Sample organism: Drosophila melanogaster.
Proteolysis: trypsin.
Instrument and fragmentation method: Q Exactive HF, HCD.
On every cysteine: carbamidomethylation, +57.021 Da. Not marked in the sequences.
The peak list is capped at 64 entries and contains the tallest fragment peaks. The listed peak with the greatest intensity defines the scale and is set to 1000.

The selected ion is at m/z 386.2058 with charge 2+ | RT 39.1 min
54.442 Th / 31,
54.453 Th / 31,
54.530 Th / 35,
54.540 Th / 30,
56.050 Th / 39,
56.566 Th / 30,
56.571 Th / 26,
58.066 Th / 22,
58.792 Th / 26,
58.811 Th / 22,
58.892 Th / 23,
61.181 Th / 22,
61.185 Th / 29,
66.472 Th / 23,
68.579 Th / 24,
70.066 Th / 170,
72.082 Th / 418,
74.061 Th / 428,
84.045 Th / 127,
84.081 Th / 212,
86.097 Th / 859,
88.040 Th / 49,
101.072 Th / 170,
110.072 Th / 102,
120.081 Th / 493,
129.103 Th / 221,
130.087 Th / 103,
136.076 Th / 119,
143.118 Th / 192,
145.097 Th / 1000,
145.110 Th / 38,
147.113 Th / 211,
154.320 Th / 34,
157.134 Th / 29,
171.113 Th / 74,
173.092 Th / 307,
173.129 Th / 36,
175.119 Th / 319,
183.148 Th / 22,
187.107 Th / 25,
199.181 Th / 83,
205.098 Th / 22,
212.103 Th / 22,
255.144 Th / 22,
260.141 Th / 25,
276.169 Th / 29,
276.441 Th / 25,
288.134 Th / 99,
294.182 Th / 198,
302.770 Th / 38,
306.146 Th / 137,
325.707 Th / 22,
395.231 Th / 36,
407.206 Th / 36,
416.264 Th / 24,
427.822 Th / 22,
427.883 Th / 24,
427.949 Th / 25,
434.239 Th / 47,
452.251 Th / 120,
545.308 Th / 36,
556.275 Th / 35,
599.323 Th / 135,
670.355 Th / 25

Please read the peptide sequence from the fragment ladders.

The 2+ precursor at m/z 386.2058 corresponds to a neutral mass of 770.397 Da.

Start at 19.018 (water plus a proton) and follow the y series from the C-terminus:
y1 147.113: +128.095 = K
y2 294.182: +147.069 = F
y3 395.231: +101.049 = T
y4 452.251: +57.020 = G
y5 599.323: +147.072 = F
y6 670.355: +71.032 = A
Beyond the last y ion, up to the whole peptide (MH+): 101.05 = T

The match is TAFGTFK (calculated mass 770.396 Da).

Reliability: 99%
Annotated peaks:
- 147.11: y1 +K
- 294.18: y2 +F
- 395.23: y3 +T
- 452.25: y4 +G
- 599.32: y5 +F
- 670.36: y6 +A
- 173.09: b2 +TA
- 129.10: y1-H2O
- 130.09: y1-NH3
- 276.17: y2-H2O
- 434.24: y4-H2O
- 74.06: a1
- 145.10: a2
- 205.10: int(FG)
- 288.13: int(FGT-H2O)
- 306.15: int(FGT)
- 84.08: imm(K-NH3)
- 120.08: imm(F)